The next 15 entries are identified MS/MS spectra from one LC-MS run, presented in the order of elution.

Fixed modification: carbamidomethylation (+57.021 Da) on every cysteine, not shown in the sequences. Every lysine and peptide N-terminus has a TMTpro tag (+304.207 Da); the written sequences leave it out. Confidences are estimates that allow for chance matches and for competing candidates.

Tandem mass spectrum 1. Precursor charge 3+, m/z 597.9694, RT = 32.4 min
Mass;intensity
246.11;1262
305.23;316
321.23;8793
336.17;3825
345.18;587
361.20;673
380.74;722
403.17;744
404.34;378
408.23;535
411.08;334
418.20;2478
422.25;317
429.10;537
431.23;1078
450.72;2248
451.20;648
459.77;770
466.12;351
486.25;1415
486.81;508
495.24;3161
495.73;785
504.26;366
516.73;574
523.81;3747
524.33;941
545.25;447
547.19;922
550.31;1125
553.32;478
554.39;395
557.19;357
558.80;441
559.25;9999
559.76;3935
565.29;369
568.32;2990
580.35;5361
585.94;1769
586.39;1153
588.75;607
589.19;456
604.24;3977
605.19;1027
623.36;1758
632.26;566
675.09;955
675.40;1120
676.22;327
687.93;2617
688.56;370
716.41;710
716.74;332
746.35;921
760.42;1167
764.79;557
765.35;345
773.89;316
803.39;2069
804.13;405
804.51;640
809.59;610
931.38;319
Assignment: AGAQGATGAGAAGEGDAR 99%
Fragment ions: y2 = 246.11 | y3 = 361.20 | y4 = 418.20 | b7++ = 431.23 | b3-H2O or b9-H2O++ = 486.25 | b9++ = 495.24 | b3 = 504.26 | y12++ = 516.73 | b10++ = 523.81 | y5 = 547.19 | b11-H2O++ = 550.31 | b11++ = 559.25 | b12-H2O++ = 585.94 | y6 = 604.24 | y6 13C = 605.19 | b13++ = 623.36 | y7 = 675.40 | y7 13C = 676.22 | b14++ = 687.93 | b15++ = 716.41 | y8 = 746.35 | b6 = 760.42 | b16++ = 773.89 | y9 = 803.39 | y11 = 931.38

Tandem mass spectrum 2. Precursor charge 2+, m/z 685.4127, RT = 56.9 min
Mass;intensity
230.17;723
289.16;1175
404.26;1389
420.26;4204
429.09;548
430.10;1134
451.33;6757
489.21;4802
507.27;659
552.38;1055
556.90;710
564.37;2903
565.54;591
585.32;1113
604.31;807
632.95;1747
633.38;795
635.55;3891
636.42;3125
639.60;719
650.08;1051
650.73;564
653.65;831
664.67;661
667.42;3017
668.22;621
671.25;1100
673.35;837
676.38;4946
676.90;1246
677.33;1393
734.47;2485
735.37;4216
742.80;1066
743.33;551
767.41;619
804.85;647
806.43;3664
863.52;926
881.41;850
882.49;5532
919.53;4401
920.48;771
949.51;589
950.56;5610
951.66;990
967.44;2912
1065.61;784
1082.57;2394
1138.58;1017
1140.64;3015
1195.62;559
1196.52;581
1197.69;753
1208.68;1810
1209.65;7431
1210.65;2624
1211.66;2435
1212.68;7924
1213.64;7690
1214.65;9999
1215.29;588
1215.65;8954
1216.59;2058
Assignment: DSEVALK 99%
Fragment ions: b1 = 420.26 | y1 = 451.33 | b2-H2O = 489.21 | b2 = 507.27 | y2 = 564.37 | y2 13C = 565.54 | y3 = 635.55 | p-H2O++ = 676.38 | y4 = 734.47 | b4 = 735.37 | b5 = 806.43 | y5 = 863.52 | b6 = 919.53 | b6 13C = 920.48 | y6 = 950.56 | y6 13C = 951.66

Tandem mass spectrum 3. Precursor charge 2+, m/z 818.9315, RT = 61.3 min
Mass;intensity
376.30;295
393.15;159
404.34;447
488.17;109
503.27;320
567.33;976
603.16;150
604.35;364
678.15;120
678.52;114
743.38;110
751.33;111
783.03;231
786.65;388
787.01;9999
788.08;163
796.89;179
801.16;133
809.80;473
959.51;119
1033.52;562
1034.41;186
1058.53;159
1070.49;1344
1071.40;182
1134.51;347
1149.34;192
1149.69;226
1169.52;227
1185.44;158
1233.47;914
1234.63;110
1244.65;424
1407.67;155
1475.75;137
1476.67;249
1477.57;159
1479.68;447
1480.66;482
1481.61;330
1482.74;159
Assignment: VVTPEEVADM[+15.9949]AR 99%
Fragment ions: a1 = 376.30 | y3 = 393.15 | b2 = 503.27 | y10++ = 567.33 | b3 = 604.35 | p-H2O++ = 809.80 | b6 = 959.51 | y9 = 1033.52 | y9 13C = 1034.41 | y10 = 1134.51 | y11 = 1233.47 | y11 13C = 1234.63 | b9 = 1244.65

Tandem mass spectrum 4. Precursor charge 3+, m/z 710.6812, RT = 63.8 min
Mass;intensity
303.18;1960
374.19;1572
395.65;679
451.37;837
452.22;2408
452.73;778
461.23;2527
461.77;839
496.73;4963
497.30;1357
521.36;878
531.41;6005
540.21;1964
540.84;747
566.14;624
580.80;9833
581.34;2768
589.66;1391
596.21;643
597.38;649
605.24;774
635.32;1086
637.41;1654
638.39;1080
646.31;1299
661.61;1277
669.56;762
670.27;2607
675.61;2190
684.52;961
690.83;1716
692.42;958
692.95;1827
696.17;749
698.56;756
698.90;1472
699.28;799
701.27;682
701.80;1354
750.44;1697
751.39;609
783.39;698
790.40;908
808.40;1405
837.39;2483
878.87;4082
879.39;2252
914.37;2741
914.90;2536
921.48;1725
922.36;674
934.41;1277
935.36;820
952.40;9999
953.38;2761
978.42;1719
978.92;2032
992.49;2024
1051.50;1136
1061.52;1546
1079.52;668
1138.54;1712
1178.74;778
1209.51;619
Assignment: SADETLASVDSDNFAGAR 99%
Fragment ions: y3 = 303.18 | y4 = 374.19 | b7++ = 496.73 | y5 = 521.36 | b9-H2O++ = 580.80 | y12-H2O++ = 596.21 | y12++ = 605.24 | y6 = 635.32 | b11++ = 690.83 | y7 = 750.44 | y7 13C = 751.39 | b5-H2O = 790.40 | b5 = 808.40 | y8 = 837.39 | b14++ = 878.87 | b15++ = 914.37 | b6 = 921.48 | b6 13C = 922.36 | y9 = 952.40 | y9 13C = 953.38 | b17++ = 978.92 | b7 = 992.49 | y10 = 1051.50 | b8-H2O = 1061.52 | b8 = 1079.52 | y11 = 1138.54 | b9 = 1178.74 | y12 = 1209.51

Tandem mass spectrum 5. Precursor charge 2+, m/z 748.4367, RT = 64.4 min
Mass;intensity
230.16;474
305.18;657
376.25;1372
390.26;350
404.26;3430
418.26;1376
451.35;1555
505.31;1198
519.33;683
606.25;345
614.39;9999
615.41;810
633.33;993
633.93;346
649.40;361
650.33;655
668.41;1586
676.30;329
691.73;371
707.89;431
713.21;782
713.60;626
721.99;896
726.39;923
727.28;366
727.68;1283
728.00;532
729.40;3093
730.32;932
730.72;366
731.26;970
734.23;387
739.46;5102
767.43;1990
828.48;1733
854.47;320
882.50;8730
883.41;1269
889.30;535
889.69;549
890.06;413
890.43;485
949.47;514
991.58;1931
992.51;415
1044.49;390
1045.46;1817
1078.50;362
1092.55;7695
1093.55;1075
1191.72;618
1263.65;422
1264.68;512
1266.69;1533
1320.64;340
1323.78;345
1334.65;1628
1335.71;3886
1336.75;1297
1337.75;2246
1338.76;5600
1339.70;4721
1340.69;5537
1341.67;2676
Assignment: VTYVDYK 99%
Fragment ions: a1 = 376.25 | b1 = 404.26 | y1 = 451.35 | b2 = 505.31 | y2 = 614.39 | y2 13C = 615.41 | b3-H2O = 650.33 | b3 = 668.41 | y3 = 729.40 | y3 13C = 730.32 | p-H2O++ = 739.46 | b4 = 767.43 | y4 = 828.48 | a5 = 854.47 | b5 = 882.50 | b5 13C = 883.41 | y5 = 991.58 | y5 13C = 992.51 | b6 = 1045.46 | y6 = 1092.55 | y6 13C = 1093.55

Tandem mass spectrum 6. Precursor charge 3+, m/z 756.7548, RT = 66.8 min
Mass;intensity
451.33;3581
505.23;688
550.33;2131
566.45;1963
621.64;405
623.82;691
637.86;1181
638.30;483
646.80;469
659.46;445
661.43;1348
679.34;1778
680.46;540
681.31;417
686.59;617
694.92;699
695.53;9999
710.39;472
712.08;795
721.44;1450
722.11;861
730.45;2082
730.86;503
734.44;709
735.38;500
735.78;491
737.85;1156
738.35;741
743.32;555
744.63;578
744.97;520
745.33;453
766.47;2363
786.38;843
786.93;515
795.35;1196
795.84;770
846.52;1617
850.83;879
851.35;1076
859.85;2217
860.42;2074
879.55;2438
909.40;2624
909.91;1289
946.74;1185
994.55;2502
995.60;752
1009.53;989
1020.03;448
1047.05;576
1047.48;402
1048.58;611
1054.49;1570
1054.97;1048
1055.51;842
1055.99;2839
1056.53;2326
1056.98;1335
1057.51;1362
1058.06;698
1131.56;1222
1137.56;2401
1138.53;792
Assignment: SIGVGQYQHDLSEVK 99%
Fragment ions: y1 = 451.33 | y2 = 550.33 | y7++ = 566.45 | b9++ = 637.86 | b4 = 661.43 | y3 = 679.34 | y3 13C = 680.46 | b10++ = 695.53 | y9++ = 712.08 | y4 = 766.47 | b12-H2O++ = 786.38 | b12++ or y11-H2O++ = 795.35 | b6 = 846.52 | b13++ = 859.85 | y5 = 879.55 | b14++ = 909.40 | y6 = 994.55 | y6 13C = 995.60 | b7 = 1009.53 | y7 = 1131.56 | b8 = 1137.56 | b8 13C = 1138.53

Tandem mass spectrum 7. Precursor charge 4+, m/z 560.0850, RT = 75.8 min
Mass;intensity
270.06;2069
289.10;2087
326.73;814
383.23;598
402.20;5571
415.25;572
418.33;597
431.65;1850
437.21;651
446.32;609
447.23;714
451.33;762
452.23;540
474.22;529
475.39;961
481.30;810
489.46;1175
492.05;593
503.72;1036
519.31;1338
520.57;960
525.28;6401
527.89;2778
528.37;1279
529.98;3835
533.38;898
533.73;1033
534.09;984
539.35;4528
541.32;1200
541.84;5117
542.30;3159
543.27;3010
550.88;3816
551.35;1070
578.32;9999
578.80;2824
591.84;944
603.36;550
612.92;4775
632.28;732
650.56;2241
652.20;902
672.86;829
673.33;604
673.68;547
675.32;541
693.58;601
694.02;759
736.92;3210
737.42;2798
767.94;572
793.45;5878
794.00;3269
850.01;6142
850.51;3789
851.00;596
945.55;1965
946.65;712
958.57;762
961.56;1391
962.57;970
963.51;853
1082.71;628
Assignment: ITIANAGHPPPVLLHLGGR 99%
Fragment ions: y5++ = 270.06 | y3 = 289.10 | y6++ = 326.73 | y7++ = 383.23 | y4 = 402.20 | b1 = 418.33 | y12+++ = 431.65 | y9++ = 481.30 | b2 = 519.31 | y10++ = 529.98 | y5 = 539.35 | b8++ = 541.84 | y11++ = 578.32 | b15+++ = 612.92 | b3 = 632.28 | b16+++ = 650.56 | y13++ = 675.32 | b12++ = 736.92 | y15++ = 767.94 | b13++ = 793.45 | b14++ = 850.01 | b7 = 945.55 | b7 13C = 946.65 | y9 = 961.56 | y9 13C = 962.57 | b8 = 1082.71

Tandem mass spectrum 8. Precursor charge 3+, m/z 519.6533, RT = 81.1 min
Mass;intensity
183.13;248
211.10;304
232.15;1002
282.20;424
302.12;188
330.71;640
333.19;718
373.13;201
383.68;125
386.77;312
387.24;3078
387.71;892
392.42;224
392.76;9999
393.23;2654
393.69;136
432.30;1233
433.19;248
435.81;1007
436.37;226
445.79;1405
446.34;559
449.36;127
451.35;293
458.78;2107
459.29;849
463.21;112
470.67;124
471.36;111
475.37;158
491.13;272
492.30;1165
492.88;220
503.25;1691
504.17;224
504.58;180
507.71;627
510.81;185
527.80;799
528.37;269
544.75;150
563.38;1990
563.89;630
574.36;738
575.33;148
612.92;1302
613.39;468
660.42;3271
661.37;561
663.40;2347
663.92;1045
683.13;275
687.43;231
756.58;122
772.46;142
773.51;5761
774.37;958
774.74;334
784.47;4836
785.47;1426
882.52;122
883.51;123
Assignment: GIAGGLPLAAVTGR 99%
Fragment ions: y2 = 232.15 | y3 = 333.19 | b6++ = 387.24 | y8++ = 392.76 | y4 = 432.30 | y4 13C = 433.19 | b7++ = 435.81 | b2 = 475.37 | b8++ = 492.30 | y5 = 503.25 | y5 13C = 504.17 | b9++ = 527.80 | b10++ = 563.38 | y6 = 574.36 | y6 13C = 575.33 | b11++ = 612.92 | b5 = 660.42 | b5 13C = 661.37 | b12++ = 663.40 | y7 = 687.43 | b6 = 773.51 | b6 13C = 774.37 | y8 = 784.47 | y8 13C = 785.47

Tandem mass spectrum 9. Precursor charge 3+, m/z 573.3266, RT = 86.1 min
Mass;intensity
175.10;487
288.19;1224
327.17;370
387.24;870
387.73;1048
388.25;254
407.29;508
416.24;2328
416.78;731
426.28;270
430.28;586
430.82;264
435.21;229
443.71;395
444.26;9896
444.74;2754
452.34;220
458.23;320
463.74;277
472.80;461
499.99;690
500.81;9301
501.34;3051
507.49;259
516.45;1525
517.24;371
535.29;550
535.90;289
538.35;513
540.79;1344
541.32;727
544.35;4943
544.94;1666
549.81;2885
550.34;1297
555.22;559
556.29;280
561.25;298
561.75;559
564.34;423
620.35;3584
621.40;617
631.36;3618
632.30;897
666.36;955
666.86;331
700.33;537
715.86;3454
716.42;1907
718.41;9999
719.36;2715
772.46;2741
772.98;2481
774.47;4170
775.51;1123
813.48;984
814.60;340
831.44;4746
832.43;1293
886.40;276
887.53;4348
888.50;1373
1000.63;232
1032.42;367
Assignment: SLDPGLLSDEVLR 99%
Fragment ions: y1 = 175.10 | y2 = 288.19 | y3 = 387.24 | b5++ = 387.73 | y7-H2O++ = 407.29 | y7++ = 416.24 | b6++ = 444.26 | y8++ = 472.80 | b7++ = 500.81 | y4 = 516.45 | b8-H2O++ = 535.29 | y10-H2O++ = 540.79 | b8++ = 544.35 | y10++ = 549.81 | b3 = 620.35 | b3 13C = 621.40 | y5 = 631.36 | y5 13C = 632.30 | b10++ = 666.36 | b11++ = 715.86 | y6 = 718.41 | y6 13C = 719.36 | b12++ = 772.46 | b5 = 774.47 | b5 13C = 775.51 | y7-H2O = 813.48 | y7-H2O 13C = 814.60 | y7 = 831.44 | y7 13C = 832.43 | b6 = 887.53 | b6 13C = 888.50 | b7 = 1000.63

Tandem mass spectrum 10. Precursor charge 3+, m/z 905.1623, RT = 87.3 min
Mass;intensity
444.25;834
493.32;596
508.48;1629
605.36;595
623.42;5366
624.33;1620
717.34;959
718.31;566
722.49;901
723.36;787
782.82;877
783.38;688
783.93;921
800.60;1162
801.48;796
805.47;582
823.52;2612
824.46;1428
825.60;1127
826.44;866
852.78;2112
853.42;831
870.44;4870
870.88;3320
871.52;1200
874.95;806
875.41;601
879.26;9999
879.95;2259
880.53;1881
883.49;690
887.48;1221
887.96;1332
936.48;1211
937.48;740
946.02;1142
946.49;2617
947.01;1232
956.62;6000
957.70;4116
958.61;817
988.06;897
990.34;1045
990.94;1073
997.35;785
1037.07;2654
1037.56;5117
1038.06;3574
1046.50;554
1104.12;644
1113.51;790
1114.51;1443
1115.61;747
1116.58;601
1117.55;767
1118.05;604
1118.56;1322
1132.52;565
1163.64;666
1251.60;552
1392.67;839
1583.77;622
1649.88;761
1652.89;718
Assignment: STPPIGVPDGFNYQLTVDGK 90%
Fragment ions: b2 = 493.32 | y2 = 508.48 | y3-H2O = 605.36 | y3 = 623.42 | y3 13C = 624.33 | y4 = 722.49 | b5 = 800.60 | y5-H2O = 805.47 | y5 = 823.52 | y5 13C = 824.46 | y13++ = 879.26 | b14-H2O++ = 880.53 | y6 = 936.48 | y6 13C = 937.48 | b15++ = 946.49 | b7 = 956.62 | b17-H2O++ = 1037.07 | b13 = 1649.88

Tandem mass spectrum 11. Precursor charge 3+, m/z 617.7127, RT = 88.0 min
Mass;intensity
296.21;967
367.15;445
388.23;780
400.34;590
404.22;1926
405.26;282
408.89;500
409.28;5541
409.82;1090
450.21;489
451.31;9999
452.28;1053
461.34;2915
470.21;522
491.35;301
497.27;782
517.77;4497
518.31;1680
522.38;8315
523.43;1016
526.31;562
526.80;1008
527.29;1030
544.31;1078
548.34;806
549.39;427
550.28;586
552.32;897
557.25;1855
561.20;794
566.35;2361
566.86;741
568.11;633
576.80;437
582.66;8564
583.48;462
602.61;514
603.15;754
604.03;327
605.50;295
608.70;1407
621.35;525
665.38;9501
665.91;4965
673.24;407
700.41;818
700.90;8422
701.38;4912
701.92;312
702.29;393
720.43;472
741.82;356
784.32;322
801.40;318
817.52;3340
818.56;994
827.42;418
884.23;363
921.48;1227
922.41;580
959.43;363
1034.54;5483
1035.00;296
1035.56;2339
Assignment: VPGSFELPVVAK 99%
Fragment ions: b1 = 404.22 | b1 13C = 405.26 | y5++ = 409.28 | y1 = 451.31 | y1 13C = 452.28 | b6++ = 461.34 | b7++ = 517.77 | y2 = 522.38 | y2 13C = 523.43 | b8-H2O++ = 557.25 | b8++ = 566.35 | y3 = 621.35 | b10++ = 665.38 | b11++ = 700.90 | y4 = 720.43 | y5 = 817.52 | y5 13C = 818.56 | b6 = 921.48 | b6 13C = 922.41 | b7 = 1034.54

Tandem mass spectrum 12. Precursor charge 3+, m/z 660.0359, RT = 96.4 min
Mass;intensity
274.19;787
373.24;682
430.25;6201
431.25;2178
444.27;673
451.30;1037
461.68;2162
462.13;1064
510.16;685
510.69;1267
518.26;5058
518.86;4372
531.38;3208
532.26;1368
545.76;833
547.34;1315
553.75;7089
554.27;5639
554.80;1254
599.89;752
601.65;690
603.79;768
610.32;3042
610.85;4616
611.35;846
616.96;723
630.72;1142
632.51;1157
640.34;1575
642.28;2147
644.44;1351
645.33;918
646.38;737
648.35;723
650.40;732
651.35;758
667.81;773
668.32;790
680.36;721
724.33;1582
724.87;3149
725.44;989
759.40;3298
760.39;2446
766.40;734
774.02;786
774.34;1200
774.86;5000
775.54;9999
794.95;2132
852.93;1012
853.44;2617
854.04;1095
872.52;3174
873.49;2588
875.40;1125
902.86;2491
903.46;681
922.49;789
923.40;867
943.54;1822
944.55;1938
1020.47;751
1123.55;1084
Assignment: GYDPANLALDITGVVR 90%
Fragment ions: y2 = 274.19 | y3 = 373.24 | y4 = 430.25 | y4 13C = 431.25 | b7++ = 518.26 | y5 = 531.38 | y5 13C = 532.26 | b8++ = 553.75 | b9++ = 610.32 | b3 = 640.34 | y6 = 644.44 | b10++ = 668.32 | b11++ = 724.87 | y7 = 759.40 | b12++ = 774.86 | b14++ = 853.44 | y8 = 872.52 | b15++ = 902.86 | b6 = 922.49 | y9 = 943.54

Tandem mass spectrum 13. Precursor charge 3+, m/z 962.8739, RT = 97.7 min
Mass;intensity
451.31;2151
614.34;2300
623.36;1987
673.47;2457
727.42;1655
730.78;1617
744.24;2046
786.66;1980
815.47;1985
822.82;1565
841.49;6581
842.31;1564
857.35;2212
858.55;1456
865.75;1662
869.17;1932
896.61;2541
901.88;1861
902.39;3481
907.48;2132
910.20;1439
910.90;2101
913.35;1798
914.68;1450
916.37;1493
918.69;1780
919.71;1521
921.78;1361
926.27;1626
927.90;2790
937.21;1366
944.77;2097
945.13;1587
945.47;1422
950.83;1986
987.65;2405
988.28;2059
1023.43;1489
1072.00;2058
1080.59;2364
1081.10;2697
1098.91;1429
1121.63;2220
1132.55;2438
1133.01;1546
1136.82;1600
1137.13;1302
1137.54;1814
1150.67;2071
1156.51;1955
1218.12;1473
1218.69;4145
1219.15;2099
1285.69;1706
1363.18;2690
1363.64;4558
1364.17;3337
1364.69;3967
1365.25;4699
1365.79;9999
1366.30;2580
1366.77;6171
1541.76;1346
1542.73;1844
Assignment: VQEFVQDLYDKGEIYK 99%
Fragment ions: y1 = 451.31 | y2 = 614.34 | b8-H2O++ = 623.36 | y6++ = 673.47 | y3 = 727.42 | y9++ = 869.17 | b5 = 907.48 | y5 = 913.35 | b11++ = 987.65 | b13++ = 1080.59 | b7-H2O = 1132.55 | b14++ = 1137.54 | b7 = 1150.67 | b15++ = 1218.69 | b10 = 1541.76

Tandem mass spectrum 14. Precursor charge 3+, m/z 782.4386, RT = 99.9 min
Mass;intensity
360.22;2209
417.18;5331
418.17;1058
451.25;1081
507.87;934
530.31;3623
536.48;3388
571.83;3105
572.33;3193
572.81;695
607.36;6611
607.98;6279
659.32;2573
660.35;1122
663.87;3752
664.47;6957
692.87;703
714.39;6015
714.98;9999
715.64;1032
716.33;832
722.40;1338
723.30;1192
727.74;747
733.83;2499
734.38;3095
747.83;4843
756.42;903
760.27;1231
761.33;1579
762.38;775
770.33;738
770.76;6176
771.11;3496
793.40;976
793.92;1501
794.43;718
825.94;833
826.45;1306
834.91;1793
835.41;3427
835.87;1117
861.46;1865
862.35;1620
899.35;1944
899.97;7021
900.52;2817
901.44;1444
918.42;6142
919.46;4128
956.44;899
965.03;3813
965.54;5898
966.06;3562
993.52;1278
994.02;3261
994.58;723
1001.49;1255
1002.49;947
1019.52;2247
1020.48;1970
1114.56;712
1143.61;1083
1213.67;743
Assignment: VTPIDALGAALTGTTEIGGQR 99%
Fragment ions: y3 = 360.22 | y4 = 417.18 | y4 13C = 418.17 | y5 = 530.31 | b10++ = 607.36 | y6 = 659.32 | y6 13C = 660.35 | b11++ = 663.87 | b12++ = 714.39 | y7 = 760.27 | b14++ = 793.92 | b15-H2O++ = 834.91 | y8 = 861.46 | y9 = 918.42 | y9 13C = 919.46 | b17++ = 965.54 | b18++ = 994.02 | y10-H2O = 1001.49 | y10-H2O 13C = 1002.49 | y10 = 1019.52 | b10 = 1213.67

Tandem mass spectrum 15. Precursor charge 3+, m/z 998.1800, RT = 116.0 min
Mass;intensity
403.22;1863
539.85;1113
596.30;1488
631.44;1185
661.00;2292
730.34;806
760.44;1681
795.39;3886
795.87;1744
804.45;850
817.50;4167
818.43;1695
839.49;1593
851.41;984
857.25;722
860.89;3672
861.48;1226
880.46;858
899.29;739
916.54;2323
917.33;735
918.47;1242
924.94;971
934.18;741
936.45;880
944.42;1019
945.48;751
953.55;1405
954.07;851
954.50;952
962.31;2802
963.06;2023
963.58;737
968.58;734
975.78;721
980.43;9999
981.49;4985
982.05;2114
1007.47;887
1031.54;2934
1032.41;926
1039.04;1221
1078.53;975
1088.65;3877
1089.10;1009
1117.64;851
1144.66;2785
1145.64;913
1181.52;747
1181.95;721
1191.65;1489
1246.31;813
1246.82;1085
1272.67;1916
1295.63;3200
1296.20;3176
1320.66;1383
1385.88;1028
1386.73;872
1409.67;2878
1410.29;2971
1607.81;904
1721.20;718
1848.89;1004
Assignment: GDASGSVEALESSLLQLDVGEEVDIR 99%
Fragment ions: y3 = 403.22 | b9++ = 539.85 | y5 = 631.44 | b11++ = 661.00 | y6 = 760.44 | b14-H2O++ = 795.39 | b14++ = 804.45 | y7 = 817.50 | y7 13C = 818.43 | b15++ = 860.89 | y8 = 916.54 | b16++ = 924.94 | b8 = 1007.47 | y9 = 1031.54 | y9 13C = 1032.41 | b18++ = 1039.04 | b9 = 1078.53 | b19++ = 1088.65 | y10 = 1144.66 | y10 13C = 1145.64 | b21++ = 1181.52 | b10 = 1191.65 | b22++ = 1246.31 | y11 = 1272.67 | b23++ = 1295.63 | b11 = 1320.66 | y12 = 1385.88 | y12 13C = 1386.73 | b25++ = 1409.67 | b14 = 1607.81 | b16 = 1848.89

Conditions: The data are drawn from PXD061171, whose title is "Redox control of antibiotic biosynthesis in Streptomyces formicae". The sample derives from Streptomyces formicae. Sample conditions: material: whole-cell biomass; medium: SFM agar; time: 5 days growth. The proteins underwent trypsin digestion. Instrument: Orbitrap Eclipse, CID. The fragment scans are low resolution (about ±0.5 m/z).